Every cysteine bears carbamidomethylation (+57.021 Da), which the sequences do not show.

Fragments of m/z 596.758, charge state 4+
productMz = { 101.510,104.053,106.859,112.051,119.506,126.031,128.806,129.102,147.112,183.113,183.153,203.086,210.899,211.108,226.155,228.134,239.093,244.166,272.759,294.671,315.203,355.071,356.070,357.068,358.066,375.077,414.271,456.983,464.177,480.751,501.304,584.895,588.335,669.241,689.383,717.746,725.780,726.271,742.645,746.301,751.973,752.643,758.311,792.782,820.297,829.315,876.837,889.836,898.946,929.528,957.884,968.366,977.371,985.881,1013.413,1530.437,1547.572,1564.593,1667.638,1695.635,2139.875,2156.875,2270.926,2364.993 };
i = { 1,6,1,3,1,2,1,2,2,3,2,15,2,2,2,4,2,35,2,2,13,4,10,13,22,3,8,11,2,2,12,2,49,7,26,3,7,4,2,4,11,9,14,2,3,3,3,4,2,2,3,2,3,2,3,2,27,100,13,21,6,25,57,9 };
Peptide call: INNEDLNNNNQENMTSSVAPK with a calcium ion in place of two protons (+37.947 Da); the site is not settled - 90%
Observed mass: 2383.003 Da
Labelled peaks: 1564.593 = b13, 2270.926 = y20, 588.335 = y6, 244.166 = y2, 1547.572 = b13-NH3, 689.383 = y7, 2156.875 = y19, 1695.635 = b14, 1667.638 = a14, 315.203 = y3, 501.304 = y5, 414.271 = y4, 104.053 = imm. M, 2139.875 = y19-NH3, 228.134 = b2, 1013.413 = y18-NH3 2+, 294.671 = y6 2+, 226.155 = y2-H2O, 129.102 = y1-H2O, 147.112 = y1, 211.108 = b2-NH3

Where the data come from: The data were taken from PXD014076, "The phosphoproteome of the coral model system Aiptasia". The sample analysed here came from Exaiptasia diaphana. Phosphoproteomics of the sea anemone Aiptasia comparing aposymbiotic (symbiont-free) and symbiotic anemones. Sample conditions: material: whole anemones; extract: TiO2 phosphopeptide enrichment after high pH fractionation. The peptides result from digestion with trypsin. Note that fragments of known charge are reported as if singly charged.